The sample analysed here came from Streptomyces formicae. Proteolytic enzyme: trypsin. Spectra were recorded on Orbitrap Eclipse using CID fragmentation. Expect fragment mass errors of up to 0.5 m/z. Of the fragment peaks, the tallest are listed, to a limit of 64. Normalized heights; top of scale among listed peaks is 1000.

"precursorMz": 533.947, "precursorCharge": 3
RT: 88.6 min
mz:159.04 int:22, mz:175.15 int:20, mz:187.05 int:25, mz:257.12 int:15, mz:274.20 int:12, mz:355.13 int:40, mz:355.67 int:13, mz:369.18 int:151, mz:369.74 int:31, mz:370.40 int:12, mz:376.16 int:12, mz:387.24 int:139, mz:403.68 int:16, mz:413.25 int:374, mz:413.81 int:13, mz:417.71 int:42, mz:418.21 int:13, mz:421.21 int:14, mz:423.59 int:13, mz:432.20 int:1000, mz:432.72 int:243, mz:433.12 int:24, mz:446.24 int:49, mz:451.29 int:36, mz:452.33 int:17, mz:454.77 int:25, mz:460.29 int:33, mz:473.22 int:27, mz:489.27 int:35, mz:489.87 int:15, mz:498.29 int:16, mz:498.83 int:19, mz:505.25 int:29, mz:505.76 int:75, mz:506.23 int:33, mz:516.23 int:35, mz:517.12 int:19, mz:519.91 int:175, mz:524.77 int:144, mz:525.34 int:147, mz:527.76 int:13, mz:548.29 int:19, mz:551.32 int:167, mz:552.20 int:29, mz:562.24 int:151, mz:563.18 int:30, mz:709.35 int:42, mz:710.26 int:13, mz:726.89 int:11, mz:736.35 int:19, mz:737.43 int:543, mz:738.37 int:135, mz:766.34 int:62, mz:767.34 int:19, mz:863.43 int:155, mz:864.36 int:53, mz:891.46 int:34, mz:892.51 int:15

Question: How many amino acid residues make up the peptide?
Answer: Residues: 11.

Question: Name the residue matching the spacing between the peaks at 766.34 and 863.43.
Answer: With a residue mass of 97.05, proline (P) matches the gap of 97.09.

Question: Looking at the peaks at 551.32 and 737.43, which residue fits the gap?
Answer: Subtraction gives 186.11, which matches the residue mass of tryptophan (W) (186.08).

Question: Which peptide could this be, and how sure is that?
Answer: [TMTpro]-FVWPGFGENSR, probability 0.99

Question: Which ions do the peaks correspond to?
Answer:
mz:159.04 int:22 imm. W, mz:175.15 int:20 y1, mz:187.05 int:25 n/a, mz:257.12 int:15 n/a, mz:274.20 int:12 n/a, mz:355.13 int:40 y6^2+, mz:355.67 int:13 n/a, mz:369.18 int:151 b3^2+, mz:369.74 int:31 n/a, mz:370.40 int:12 n/a, mz:376.16 int:12 n/a, mz:387.24 int:139 n/a, mz:403.68 int:16 n/a, mz:413.25 int:374 n/a, mz:413.81 int:13 n/a, mz:417.71 int:42 n/a, mz:418.21 int:13 n/a, mz:421.21 int:14 n/a, mz:423.59 int:13 n/a, mz:432.20 int:1000 y8^2+, mz:432.72 int:243 n/a, mz:433.12 int:24 n/a, mz:446.24 int:49 b5^2+, mz:451.29 int:36 n/a, mz:452.33 int:17 n/a, mz:454.77 int:25 n/a, mz:460.29 int:33 n/a, mz:473.22 int:27 n/a, mz:489.27 int:35 n/a, mz:489.87 int:15 n/a, mz:498.29 int:16 n/a, mz:498.83 int:19 n/a, mz:505.25 int:29 y4, mz:505.76 int:75 n/a, mz:506.23 int:33 n/a, mz:516.23 int:35 y9-H2O^2+, mz:517.12 int:19 n/a, mz:519.91 int:175 b6^2+, mz:524.77 int:144 n/a, mz:525.34 int:147 y9^2+, mz:527.76 int:13 n/a, mz:548.29 int:19 n/a, mz:551.32 int:167 b2, mz:552.20 int:29 b2 13C, mz:562.24 int:151 y5, mz:563.18 int:30 y5 13C, mz:709.35 int:42 y6, mz:710.26 int:13 y6 13C, mz:726.89 int:11 n/a, mz:736.35 int:19 n/a, mz:737.43 int:543 b3, mz:738.37 int:135 b3 13C, mz:766.34 int:62 y7, mz:767.34 int:19 y7 13C, mz:863.43 int:155 y8, mz:864.36 int:53 y8 13C, mz:891.46 int:34 b5, mz:892.51 int:15 b5 13C